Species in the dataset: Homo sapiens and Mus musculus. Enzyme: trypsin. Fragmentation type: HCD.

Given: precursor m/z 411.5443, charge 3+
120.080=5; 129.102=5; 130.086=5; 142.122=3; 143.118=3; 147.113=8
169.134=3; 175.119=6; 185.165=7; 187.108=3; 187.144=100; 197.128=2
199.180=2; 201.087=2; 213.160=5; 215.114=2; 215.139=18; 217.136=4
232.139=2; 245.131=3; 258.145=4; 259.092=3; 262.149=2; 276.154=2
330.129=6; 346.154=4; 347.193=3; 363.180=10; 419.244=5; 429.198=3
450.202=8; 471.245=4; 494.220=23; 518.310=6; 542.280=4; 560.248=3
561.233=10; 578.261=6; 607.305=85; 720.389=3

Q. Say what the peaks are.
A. y1 +K = 147.113, y2 +E = 276.154, y3 +A = 347.193, y4 +C = 450.202, y5 +Q = 578.261, b2 +LV = 213.160, b4 +EE = 471.245, b5 +A = 542.280, y1-H2O = 129.102, y1-NH3 = 130.086, y2-H2O = 258.145, y5-H2O = 560.248, y5-NH3 = 561.233, a2 = 185.165

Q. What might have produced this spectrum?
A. LVEEAIQCAEK, 0.99

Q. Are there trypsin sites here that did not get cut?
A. No missed sites.